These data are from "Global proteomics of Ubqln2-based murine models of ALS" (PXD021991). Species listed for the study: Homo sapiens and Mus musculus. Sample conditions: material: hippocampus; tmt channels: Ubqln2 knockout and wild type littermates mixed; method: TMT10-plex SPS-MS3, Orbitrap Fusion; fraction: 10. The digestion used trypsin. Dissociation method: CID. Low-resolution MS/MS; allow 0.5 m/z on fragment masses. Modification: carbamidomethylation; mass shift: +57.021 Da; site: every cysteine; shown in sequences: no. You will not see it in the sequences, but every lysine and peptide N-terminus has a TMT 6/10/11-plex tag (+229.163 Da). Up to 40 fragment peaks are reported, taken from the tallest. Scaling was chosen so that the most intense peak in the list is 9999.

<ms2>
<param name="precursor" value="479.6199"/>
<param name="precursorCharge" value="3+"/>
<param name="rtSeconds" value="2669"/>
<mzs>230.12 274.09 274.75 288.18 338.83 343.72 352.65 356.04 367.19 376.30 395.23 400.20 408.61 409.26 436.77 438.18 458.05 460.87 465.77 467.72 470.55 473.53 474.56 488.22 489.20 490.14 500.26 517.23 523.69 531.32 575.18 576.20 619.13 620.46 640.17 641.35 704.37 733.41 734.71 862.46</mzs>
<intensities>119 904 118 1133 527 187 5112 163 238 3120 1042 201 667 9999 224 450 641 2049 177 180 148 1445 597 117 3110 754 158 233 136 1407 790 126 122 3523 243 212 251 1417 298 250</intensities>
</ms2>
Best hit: HAHELMLK (95%); else HAHEIMLK (5%)
I/L variants: identical fragment masses.
Error: +0.2 ppm | Share of listed intensity explained: 78% | Measured neutral mass: 1435.838 Da | Residues the ladder does not order: H1-A2
Ions assigned, assuming the first:
y1	376.30
y2	489.20
y3	620.46
y4	733.41
y5	862.46
b2	438.18
b3	575.18
b3^2+	288.18
b4	704.37
b4^2+	352.65
b5^2+	409.26
b7^2+	531.32
b5-H2O^2+	400.20
parent-H2O^3+	473.53
y2 isotope	490.14
b3 isotope	576.20